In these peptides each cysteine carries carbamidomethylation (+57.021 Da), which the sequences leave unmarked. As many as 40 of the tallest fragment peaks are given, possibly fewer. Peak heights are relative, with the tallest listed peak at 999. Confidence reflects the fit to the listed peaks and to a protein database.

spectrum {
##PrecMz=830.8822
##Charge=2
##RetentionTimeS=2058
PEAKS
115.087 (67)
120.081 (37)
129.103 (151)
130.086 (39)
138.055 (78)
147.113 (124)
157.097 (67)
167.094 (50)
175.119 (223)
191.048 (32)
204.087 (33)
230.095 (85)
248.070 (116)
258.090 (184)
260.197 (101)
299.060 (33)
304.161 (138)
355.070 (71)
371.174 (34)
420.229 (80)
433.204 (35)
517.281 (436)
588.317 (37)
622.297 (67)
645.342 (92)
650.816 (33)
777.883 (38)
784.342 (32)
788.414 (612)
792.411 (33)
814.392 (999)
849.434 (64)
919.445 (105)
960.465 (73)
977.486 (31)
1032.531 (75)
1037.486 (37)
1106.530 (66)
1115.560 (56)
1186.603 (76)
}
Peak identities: 147.11 [y1 +K], 260.20 [y2 +L], 420.23 [y3 +C], 517.28 [y4 +P], 588.32 [y5 +A], 645.34 [y6 +G], 792.41 [y7 +F], 849.43 [y8 +G], 977.49 [y9 +Q], 1106.53 [y10 +E], 622.30 [y11++ +H], 650.82 [y12++ +G], 191.05 [b1 +[+43.0058]-M[+15.9949]], 248.07 [b2 +G], 129.10 [y1-H2O], 130.09 [y1-NH3], 960.47 [y9-NH3], 371.17 [internal-PCL], 120.08 [imm. F]
Interpretation: [+43.0058]-M[+15.9949]GLGHEQGFGAPCLK
Match confidence: 0.99
Mods: carbamylation on the N-terminus and oxidation on M1
Elemental formula: C70H109N21O22S2
Error: +0.1 ppm
Intensity explained: 35%
From protein: Testin (TES, Q9UGI8)
Location: 10-24
Species: Homo sapiens
Stretches of unproven order: none

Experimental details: The sample under study is from Homo sapiens. Pilot study comparing proteomics quantification strategies (label-free, tandem mass tag labelling and data-independent acquisition) on lung squamous cell carcinomas and adjacent lung tissues. This dataset is the label-free arm: four tumour and four adjacent non-tumour tissue samples, each split into 12 basic reversed-phase fractions and injected in duplicate. Proteins were subjected to digestion with trypsin. Fragmentation technique: HCD.